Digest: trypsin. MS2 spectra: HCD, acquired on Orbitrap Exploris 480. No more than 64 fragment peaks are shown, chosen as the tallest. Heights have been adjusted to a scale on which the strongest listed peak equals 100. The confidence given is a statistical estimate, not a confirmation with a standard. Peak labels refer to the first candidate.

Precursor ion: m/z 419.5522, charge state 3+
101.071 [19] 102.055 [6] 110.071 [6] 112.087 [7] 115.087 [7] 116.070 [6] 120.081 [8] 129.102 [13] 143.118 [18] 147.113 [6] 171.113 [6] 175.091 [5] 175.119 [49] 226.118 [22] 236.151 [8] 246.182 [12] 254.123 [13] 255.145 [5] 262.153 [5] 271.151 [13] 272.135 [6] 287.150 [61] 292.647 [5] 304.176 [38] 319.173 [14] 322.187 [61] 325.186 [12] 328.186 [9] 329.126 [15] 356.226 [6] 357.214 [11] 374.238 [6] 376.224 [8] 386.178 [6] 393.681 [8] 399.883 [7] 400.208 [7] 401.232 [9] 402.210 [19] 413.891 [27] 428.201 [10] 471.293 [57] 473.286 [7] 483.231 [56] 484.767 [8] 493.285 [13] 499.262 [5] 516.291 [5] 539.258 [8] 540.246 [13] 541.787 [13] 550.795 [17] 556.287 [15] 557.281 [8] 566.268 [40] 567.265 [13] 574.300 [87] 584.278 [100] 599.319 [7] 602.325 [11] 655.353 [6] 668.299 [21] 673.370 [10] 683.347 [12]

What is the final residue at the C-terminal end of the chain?
Lysine (K)

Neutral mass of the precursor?
Applying (m/z − 1.00728) × 3 yields 1255.635 Da.

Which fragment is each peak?
y1: 147.113
y2: 246.182
y3: 374.238
y4: 471.293
y4++: 236.151
y5: 574.300
y6: 673.370
b2: 271.151
b4: 483.231
b5: 584.278
b6: 683.347
b7++: 393.681
y1-H2O: 129.102
y3-NH3: 357.214
y5-NH3: 557.281
b2-NH3: 254.123
b5-H2O: 566.268
a5: 556.287
a6: 655.353
internal PQ: 226.118
internal PQV: 325.186
internal CPQ: 329.126
imm Q: 101.071
imm R-NH3: 112.087

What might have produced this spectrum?
NRPDTVCPQVK (prob. 99%)

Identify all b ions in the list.
b2, b4, b5, b6 and b7.

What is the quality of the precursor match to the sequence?
The calculated m/z is 419.5520, so the error is +0.4 ppm.